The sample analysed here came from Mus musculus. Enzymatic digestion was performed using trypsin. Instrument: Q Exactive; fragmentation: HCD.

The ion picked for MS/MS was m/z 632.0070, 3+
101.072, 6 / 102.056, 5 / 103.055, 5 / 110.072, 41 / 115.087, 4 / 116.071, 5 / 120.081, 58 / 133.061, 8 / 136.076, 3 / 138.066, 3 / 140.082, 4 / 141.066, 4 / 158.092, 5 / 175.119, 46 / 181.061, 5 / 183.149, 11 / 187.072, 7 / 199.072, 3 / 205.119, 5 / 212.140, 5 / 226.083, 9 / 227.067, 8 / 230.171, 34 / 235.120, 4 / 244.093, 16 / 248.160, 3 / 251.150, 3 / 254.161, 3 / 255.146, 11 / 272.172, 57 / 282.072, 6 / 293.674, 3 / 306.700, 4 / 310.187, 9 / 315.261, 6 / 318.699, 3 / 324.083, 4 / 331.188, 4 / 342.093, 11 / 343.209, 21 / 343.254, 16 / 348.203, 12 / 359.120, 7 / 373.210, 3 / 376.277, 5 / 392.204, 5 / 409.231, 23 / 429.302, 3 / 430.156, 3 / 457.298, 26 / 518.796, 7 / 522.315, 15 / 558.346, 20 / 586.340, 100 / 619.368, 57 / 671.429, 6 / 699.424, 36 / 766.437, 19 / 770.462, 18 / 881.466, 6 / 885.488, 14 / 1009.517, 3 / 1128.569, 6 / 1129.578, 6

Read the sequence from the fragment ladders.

The precursor has m/z 632.0070 and charge 3+, which gives a neutral mass of 1892.999 Da.

y ladder from the C-terminus, baseline water + proton = 19.018:
y1 175.119: +156.101 = R
y2 272.172: +97.053 = P
y3 409.231: +137.059 = H
y4 522.315: +113.084 = L/I
y5 619.368: +97.053 = P
y6 766.437: +147.069 = F
y7 881.466: +115.029 = D
y8 1009.517: +128.051 = Q
Step from the last y ion to MH+: 884.49 = residues left unassigned

Take a proton (1.007) as the start and read the b series from the N-terminus:
b1 343.254: +342.247 = L/I with the terminal +229.16
b2 457.298: +114.044 = N
b3 586.340: +129.042 = E
b4 699.424: +113.084 = L/I
b5 770.462: +71.038 = A
b6 885.488: +115.026 = D
b8 1128.569: +243.081 = maybe D + Q, or E + N, or G + W; order not shown

Sequence matched: [+229.1629]-LNELADQDFPLHPR (theoretical mass 1892.995 Da). The masses do not tell L from I, so that choice is not read from the ladders.

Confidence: 99%
Fragment ions: {"101.072": "imm(Q)", "102.056": "imm(E)", "110.072": "imm(H)", "120.081": "imm(F)", "158.092": "y1-NH3", "175.119": "y1", "187.072": "internal-AD", "205.119": "y3^2", "226.083": "internal-NE-H2O", "230.171": "whole tag", "235.120": "internal-HP", "244.093": "internal-NE", "251.150": "internal-LH", "254.161": "y2-H2O", "255.146": "y2-NH3", "272.172": "y2", "310.187": "y5^2", "315.261": "a1", "343.254": "b1", "348.203": "internal-PLH", "359.120": "internal-DQD", "392.204": "y3-NH3", "409.231": "y3", "429.302": "a2", "430.156": "internal-ADQD", "457.298": "b2", "522.315": "y4", "558.346": "a3", "586.340": "b3", "619.368": "y5", "671.429": "a4", "699.424": "b4", "766.437": "y6", "770.462": "b5", "881.466": "y7", "885.488": "b6", "1009.517": "y8", "1128.569": "b8", "1129.578": "b8+i"}